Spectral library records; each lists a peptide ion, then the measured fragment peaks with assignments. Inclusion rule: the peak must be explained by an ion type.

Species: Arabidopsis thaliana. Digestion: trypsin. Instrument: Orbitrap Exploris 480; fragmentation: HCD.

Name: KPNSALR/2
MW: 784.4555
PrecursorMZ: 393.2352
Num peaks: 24
158.09 2 y1-NH3
175.12 9 y1
208.15 2 b2-H2O
209.13 2 b2-NH3
212.10 3 int(PN)
226.16 2 b2
271.18 1 y2-NH3
288.20 1 y2
299.14 1 int(PNS)
320.68 4 y6-NH3++
322.19 1 b3-H2O
329.19 20 y6++
359.24 2 y3
370.17 2 int(PNSA)
384.23 5 parent-H2O++
384.72 14 parent-NH3++
446.27 10 y4
483.26 2 int(PNSAL)
543.29 5 y5-NH3
560.32 26 y5
611.35 2 b6
639.36 2 y6-H2O
640.34 5 y6-NH3
657.37 100 y6
Match confidence: 0.99

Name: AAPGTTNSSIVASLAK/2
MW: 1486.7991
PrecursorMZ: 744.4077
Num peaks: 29
129.10 14 y1-H2O
130.09 8 y1-NH3
143.08 3 b2
147.11 15 y1
155.08 14 int(PG)
185.09 7 int(TT-H2O)
203.10 4 int(TT)
218.15 13 y2
238.12 4 int(PGT-H2O)
240.13 3 b3
256.13 12 int(PGT)
258.15 2 int(VAS)
331.24 4 y3
357.18 4 int(PGTT)
418.27 7 y4
489.30 10 y5
499.25 2 b6
588.37 10 y6
664.37 27 y14-H2O++
673.37 100 y14++
701.46 6 y7
708.89 4 y15++
788.49 12 y8
875.52 15 y9
989.56 19 y10
1090.61 18 y11
1191.66 7 y12
1248.68 19 y13
1345.73 5 y14
Match confidence: 0.99

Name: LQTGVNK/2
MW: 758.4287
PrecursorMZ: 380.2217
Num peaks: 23
129.10 59 y1-H2O
130.09 18 y1-NH3
147.11 29 y1
159.08 6 int(TG)
214.12 3 int(VN)
214.16 3 a2
225.12 23 b2-NH3
242.15 33 b2
244.13 19 y2-NH3
258.15 17 int(TGV)
261.16 68 y2
314.68 19 y6-H2O++
343.20 5 b3
360.23 6 y3
372.19 7 int(TGVN)
386.20 3 int(QTGV)
400.22 3 b4
417.25 22 y4
500.29 5 y5-H2O
518.29 100 y5
628.34 13 y6-H2O
629.33 54 y6-NH3
646.35 23 y6
Match confidence: 0.99

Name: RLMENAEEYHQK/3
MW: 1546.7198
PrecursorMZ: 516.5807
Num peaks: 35
129.10 20 y1-H2O
130.09 10 y1-NH3
136.08 38 Y immonium
147.11 11 y1
257.16 11 y2-H2O
258.15 21 y2-NH3
266.13 17 int(HQ)
270.19 17 b2
275.17 16 y2
301.13 11 int(YH)
343.67 13 y5-H2O++
358.18 10 b6++
401.23 59 b3
408.19 16 y6-H2O++
412.23 25 y3
430.17 8 int(EYH)
452.72 8 y7++
502.28 13 a4
510.91 7 parent-NH3+++
530.28 75 b4
558.23 10 int(EYHQ)
575.30 25 y4
616.32 9 a5
644.32 100 b5
686.33 20 y5-H2O
687.37 13 a6
698.34 7 b6-NH3
704.34 42 y5
715.36 36 b6
815.38 18 y6-H2O
833.38 41 y6
844.40 17 b7
904.42 12 y7
973.45 16 b8
1136.51 13 b9
Match confidence: 0.99

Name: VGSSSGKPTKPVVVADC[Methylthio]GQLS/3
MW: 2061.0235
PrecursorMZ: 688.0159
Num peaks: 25
129.10 54 a2
157.10 24 b2
201.12 15 y2-H2O
219.13 76 y2
244.13 12 b3
286.14 16 int(VAD)
296.20 24 int(PVV)
313.15 16 b4-H2O
327.20 12 int(KPT)
335.09 20 int(C[Methylthio]GQ)
395.26 10 int(PVVV)
603.31 47 b7
612.85 17 b13++
622.39 11 int(PTKPVV)
662.39 26 b14++
746.41 14 b16-H2O++
755.42 100 b16++
829.92 25 b17++
858.42 27 b18++
858.93 33 b18++ isotope
922.46 55 b19++
929.51 27 b10
1125.63 18 b12
1224.70 24 b13
1323.77 12 b14
Match confidence: 0.99

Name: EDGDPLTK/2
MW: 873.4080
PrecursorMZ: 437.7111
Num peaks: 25
129.10 15 y1-H2O
130.09 11 y1-NH3
145.06 3 int(DG-CO)
147.11 19 y1
173.06 9 int(DG)
183.15 12 int(PL-CO)
211.14 9 int(PL)
217.08 6 a2
227.07 36 b2-H2O
229.65 11 y4++
230.15 12 y2-H2O
245.08 2 b2
248.16 47 y2
270.11 3 int(GDP)
284.09 6 b3-H2O
288.08 4 int(DGD)
294.18 4 int(PLT-H2O)
312.19 11 int(PLT)
361.24 11 y3
399.12 9 b4-H2O
440.29 10 y4-H2O
458.30 100 y4
496.17 2 b5-H2O
630.35 23 y6
745.37 9 y7
Match confidence: 0.99